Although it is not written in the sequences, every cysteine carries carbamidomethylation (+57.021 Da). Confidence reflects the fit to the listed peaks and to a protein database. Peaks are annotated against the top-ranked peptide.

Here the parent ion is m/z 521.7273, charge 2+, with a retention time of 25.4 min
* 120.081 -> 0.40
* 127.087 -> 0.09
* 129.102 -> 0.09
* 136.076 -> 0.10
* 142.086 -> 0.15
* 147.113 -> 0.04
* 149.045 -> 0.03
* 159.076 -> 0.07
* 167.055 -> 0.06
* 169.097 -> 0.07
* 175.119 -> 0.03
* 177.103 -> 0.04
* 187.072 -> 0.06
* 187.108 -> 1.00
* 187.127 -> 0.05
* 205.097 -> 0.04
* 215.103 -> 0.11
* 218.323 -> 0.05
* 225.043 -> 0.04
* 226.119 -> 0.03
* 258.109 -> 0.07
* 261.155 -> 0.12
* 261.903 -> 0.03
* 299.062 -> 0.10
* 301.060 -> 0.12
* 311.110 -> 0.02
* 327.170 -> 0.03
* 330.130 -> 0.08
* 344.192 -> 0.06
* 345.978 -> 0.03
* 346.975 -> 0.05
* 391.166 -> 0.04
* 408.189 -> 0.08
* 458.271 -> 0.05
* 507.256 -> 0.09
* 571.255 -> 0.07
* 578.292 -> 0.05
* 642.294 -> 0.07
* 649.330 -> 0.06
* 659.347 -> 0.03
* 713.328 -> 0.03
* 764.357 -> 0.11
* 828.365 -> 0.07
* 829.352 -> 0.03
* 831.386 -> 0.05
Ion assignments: y1 at 147.113, y2 at 261.155, y3 at 408.189, y4 at 571.255, y5 at 642.294, y6 at 713.328, y7 at 828.365, b2 at 215.103, b3 at 330.130, y1-18 at 129.102, y3-64 at 344.192, y3-17 at 391.166, y4-64 at 507.256, y5-64 at 578.292, y6-64 at 649.330, y7-64 at 764.357, a2 at 187.108, internal DA-28 at 159.076, internal DA at 187.072, internal DAA at 258.109, imm Y at 136.076
Suggested sequence: DVDAAYM(ox)NK
Confidence: 0.90
Modifications: oxidation on M7
Formula: C43H67N11O17S
Calculated mass: 1041.4437 Da
Error: -3.5 ppm
Measured neutral mass: 1041.440 Da

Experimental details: Enzyme: trypsin. Run on Q Exactive HF.